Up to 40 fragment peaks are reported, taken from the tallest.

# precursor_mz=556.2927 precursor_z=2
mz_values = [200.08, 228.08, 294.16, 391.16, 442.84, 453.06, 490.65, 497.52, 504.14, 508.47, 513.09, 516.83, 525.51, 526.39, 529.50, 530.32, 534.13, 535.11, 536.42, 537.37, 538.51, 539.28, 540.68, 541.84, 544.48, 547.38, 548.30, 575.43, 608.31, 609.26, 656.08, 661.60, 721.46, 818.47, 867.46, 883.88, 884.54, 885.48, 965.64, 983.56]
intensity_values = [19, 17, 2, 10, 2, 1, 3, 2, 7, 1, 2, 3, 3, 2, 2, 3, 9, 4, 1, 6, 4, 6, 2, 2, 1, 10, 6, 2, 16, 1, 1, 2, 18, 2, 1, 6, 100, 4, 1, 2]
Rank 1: [Carbamidomethyl]-AVYLANEFK
Certainty: 0.80
Fragment ions:
200.08 → a2
228.08 → b2
294.16 → y2
391.16 → b3
504.14 → b4
537.37 → y4
547.38 → parent-H2O++
575.43 → b5
608.31 → y5
609.26 → y5 13C
721.46 → y6
818.47 → b7
884.54 → y7
885.48 → y7 13C
983.56 → y8

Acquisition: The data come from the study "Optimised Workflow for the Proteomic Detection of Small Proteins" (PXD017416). The sample was prepared from Bacillus subtilis subsp. subtilis str. 168. Sample conditions: strain: 168 trp+; material: cells; extract: Lys-C digest; method: LTQ Orbitrap Elite, CID. MS2 fragmentation method: CID. Expect fragment mass errors of up to 0.5 m/z.